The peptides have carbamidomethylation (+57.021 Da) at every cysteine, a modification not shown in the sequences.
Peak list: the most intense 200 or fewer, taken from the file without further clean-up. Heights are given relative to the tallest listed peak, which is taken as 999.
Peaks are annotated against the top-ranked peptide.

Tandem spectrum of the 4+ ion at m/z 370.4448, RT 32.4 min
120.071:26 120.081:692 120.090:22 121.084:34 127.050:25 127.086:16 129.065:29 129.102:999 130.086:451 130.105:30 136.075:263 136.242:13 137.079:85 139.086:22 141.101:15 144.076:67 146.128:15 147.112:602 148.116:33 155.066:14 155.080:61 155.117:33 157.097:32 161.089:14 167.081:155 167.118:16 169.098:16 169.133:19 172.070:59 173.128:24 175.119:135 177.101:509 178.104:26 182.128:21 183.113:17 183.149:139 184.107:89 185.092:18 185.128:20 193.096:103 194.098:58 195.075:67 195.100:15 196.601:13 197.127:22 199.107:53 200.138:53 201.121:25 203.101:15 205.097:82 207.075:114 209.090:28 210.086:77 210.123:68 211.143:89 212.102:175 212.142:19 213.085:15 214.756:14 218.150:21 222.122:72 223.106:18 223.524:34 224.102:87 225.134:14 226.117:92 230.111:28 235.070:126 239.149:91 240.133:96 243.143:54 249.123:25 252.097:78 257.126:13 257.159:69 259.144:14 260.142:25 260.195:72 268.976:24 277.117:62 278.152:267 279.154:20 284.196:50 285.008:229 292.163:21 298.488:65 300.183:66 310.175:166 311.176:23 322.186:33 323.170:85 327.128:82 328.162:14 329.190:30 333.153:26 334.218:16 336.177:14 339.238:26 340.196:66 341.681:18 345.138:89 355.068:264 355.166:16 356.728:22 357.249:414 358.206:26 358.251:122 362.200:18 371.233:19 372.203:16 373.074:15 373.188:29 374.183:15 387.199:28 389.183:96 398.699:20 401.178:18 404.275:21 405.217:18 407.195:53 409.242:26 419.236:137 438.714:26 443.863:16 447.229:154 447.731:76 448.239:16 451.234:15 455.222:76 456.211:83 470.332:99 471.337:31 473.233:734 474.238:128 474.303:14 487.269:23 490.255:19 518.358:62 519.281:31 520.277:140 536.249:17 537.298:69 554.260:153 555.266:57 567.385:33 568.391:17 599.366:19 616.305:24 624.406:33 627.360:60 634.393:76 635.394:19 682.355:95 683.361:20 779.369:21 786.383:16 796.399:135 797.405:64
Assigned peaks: {"147.112": "y1", "278.152": "y2", "407.195": "y3", "554.260": "y4", "682.355": "y5", "341.681": "y5^2", "796.399": "y6", "398.699": "y6^2", "447.229": "y7^2", "298.488": "y7^3", "257.159": "b2", "358.206": "b3", "473.233": "b4", "129.102": "y1-18", "130.086": "y1-17", "260.142": "y2-18", "389.183": "y3-18", "536.249": "y4-18", "779.369": "y6-17", "438.714": "y7-17^2", "239.149": "b2-18", "240.133": "b2-17", "120.081": "b2-18^2", "340.196": "b3-18", "455.222": "b4-18", "456.211": "b4-17", "327.128": "int(QTD-18)", "345.138": "int(QTD)", "616.305": "int(PNKFE)", "130.105": "y1-18+i", "148.116": "y1+i", "279.154": "y2+i", "447.731": "y7^2+i", "474.238": "b4+i", "555.266": "y4+i", "683.361": "y5+i", "797.405": "y6+i"}
Candidate: KQTDIPNKFEMK
P(correct): 99%
PTMs: none
Molecular formula: C65H107N17O20S
Share of listed intensity explained: 46%
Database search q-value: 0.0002
Observed mass: 1477.750 Da
Order taken from the database: K1-Q2

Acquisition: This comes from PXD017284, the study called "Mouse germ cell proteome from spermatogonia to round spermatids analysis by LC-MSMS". This sample is of Mus musculus origin. Sample details: material: male germ cells; fraction: fraction 3. enzyme=trypsin. Acquired on Q Exactive HF with HCD.